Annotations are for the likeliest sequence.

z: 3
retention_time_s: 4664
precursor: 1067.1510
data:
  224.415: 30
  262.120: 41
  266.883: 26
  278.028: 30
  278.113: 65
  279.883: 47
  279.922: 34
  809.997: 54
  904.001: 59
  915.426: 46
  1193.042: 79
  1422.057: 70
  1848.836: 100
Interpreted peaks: y19++ at 1193.042, b2 +YN at 278.113
ID: YNFNIYPYDSEDLYEEERQLNEDIK (confidence 0.60)
Neutral mass: 3198.431 Da

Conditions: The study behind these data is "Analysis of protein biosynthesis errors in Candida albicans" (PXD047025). Source species: Candida albicans. Conditions of this sample: strain: T0; genotype: wild type; material: cells; medium: YPD; time: exponential phase (OD 1.0-1.5). The sample was digested using trypsin. Acquisition was done on Q Exactive.